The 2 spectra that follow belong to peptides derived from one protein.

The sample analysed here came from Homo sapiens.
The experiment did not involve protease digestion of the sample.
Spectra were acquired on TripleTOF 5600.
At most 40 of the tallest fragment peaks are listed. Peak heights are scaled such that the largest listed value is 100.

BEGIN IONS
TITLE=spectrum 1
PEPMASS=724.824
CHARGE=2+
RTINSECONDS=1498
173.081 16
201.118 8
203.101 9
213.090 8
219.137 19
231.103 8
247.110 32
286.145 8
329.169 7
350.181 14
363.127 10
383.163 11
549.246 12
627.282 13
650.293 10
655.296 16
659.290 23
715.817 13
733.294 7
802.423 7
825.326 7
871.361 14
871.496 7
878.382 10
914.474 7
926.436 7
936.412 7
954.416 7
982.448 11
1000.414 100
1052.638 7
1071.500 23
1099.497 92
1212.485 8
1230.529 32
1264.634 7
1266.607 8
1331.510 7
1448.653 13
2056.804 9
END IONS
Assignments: 219.137 -> y2 +SL | 350.181 -> y3 +M | 655.296 -> b6 | 871.361 -> b8 +SE | 1000.414 -> b9 +E | 1099.497 -> b10 +V | 1230.529 -> b11 +M | 659.290 -> b12^2+ +S | 650.293 -> b12-H2O^2+ | 1071.500 -> a10 | 715.817 -> precursor-H2O^2+ | 1448.653 -> precursor | 286.145 -> internal LGD
Plausible peptides:
- HLGDMTSEEVMSL: almost certain

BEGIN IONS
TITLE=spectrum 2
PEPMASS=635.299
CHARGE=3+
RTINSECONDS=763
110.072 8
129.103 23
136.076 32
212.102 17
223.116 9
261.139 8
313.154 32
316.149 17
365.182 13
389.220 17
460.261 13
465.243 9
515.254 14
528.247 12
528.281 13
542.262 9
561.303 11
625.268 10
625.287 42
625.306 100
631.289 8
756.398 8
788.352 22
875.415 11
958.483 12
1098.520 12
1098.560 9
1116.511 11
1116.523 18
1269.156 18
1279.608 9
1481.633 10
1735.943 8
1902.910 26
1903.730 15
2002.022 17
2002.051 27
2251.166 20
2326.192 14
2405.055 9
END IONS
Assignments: 365.182 -> y3 +KAM(+15.99) | 528.247 -> y4 +Y | 625.306 -> y5 +P | 313.154 -> y5^2+ | 788.352 -> y6 +Y | 875.415 -> y7 +S | 528.281 -> b5 | 756.398 -> b7 +ID | 958.483 -> b9 +SD | 515.254 -> b10^2+ +A | 1116.511 -> b11 +S | 1279.608 -> b12 +Y | 561.303 -> y5-CH4SO | 1098.520 -> b11-H2O | 631.289 -> b12-H2O^2+ | 316.149 -> internal IDS | 389.220 -> internal PYK | 460.261 -> internal PYKA | 136.076 -> Imm-Y
Plausible peptides:
- IDNKGIDSDASYPYKAM(+15.99): almost certain

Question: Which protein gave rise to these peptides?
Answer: Cathepsin S (CTSS, P25774).

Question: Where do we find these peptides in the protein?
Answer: HLGDMTSEEVMSL (79-91), IDNKGIDSDASYPYKAM (193-209).

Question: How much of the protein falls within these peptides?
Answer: They cover 9% of the protein, 30 of its 331 residues.